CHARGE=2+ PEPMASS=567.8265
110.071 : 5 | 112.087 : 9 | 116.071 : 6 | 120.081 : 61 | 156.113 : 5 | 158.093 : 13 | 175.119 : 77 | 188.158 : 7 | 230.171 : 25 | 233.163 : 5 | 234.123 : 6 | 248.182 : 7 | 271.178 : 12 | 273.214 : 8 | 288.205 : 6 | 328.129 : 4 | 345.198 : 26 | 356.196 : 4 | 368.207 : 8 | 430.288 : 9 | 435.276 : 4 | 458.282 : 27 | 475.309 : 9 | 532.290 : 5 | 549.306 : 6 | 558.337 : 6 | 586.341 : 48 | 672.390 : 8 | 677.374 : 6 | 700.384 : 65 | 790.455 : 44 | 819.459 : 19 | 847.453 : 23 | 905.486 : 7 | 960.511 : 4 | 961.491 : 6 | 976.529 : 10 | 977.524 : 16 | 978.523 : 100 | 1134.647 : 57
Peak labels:
y1 +R 175.12
y2 +L 288.21
y3 +F 435.28
y5 +QN 677.37
y6 +L 790.46
b1 +[TMT6plex]-D 345.20
b2 +L 458.28
b3 +Q 586.34
b4 +N 700.38
b5 +F 847.45
y1-NH3 158.09
y2-NH3 271.18
y4-NH3 532.29
a2 430.29
a4 672.39
a5 819.46
precursor 1134.65
LQN internal 356.20
Imm-R-NH3 112.09
Imm-F 120.08
cleaved tag 230.17
Putative IDs:
#1 [TMT6plex]-DLQNFLR: 99%
Formula: C48[13C]4H84N13[15N]O14 | Theoretical neutral mass: 1133.6396 Da | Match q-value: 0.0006 | Precursor neutral mass: 1133.638 Da

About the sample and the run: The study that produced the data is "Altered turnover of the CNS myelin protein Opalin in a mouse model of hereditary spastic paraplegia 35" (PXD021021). The sample was prepared from Mus musculus. The study asks how loss of fatty acid 2-hydroxylase (FA2H), the cause of spastic paraplegia 35, changes the protein make-up of central nervous system myelin. Brain myelin from wild-type and FA2H knockout mice aged 6, 13 and 17 months was compared by TMT-labelled quantitative proteomics. Sample conditions: material: brain myelin; mixed conditions: wild type and FA2H knockout at 6, 13 and 17 months. Protein digestion was performed with trypsin. Source instrument: LTQ Orbitrap Velos. Multiply charged fragments may be listed at their singly charged m/z, since the data were charge-deconvoluted.